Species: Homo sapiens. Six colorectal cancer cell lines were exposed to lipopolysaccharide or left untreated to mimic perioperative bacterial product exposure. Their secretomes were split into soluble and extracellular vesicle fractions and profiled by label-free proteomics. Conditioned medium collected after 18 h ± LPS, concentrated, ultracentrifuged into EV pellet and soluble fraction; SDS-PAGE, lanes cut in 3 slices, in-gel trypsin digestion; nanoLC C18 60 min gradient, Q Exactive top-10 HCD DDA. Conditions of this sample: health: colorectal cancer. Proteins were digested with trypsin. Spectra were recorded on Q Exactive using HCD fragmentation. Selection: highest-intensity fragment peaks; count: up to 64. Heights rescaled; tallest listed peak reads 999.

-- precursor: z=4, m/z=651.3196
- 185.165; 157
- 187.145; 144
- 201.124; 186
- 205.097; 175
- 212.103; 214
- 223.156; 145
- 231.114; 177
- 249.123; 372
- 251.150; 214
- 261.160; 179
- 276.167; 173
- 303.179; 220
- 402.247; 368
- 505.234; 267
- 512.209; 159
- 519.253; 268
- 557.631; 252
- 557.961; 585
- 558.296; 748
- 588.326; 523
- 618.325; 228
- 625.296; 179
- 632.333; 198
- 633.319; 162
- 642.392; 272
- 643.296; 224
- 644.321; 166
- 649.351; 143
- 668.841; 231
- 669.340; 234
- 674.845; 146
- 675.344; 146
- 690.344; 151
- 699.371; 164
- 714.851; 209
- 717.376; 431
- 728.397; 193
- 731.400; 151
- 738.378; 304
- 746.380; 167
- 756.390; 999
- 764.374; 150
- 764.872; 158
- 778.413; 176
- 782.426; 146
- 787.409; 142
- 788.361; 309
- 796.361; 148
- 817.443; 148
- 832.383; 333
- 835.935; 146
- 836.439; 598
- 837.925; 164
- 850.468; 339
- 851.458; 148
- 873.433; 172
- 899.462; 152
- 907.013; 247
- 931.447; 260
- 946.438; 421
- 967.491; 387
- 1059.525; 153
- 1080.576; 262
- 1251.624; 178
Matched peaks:
y2: 303.179
y3: 402.247
y4: 588.326
y5: 717.376
y6: 832.383
y7: 946.438
y8: 1059.525
b5: 643.296
b6: 756.390
b9: 967.491
b10: 1080.576
b13++: 714.851
y5-H2O: 699.371
b4-H2O: 512.209
b5-H2O: 625.296
b6-H2O: 738.378
a6: 728.397
internal PGG: 212.103
Plausible peptides:
- EEDRIIPGGIYNADLNDEWVQR, confident
Mods: none | Molecular formula: C113H172N32O39 | Bond coverage: 12 of 21 | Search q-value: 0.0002 | Protein: Cystatin-SN (CST1, P01037) | Measured neutral mass: 2601.249 Da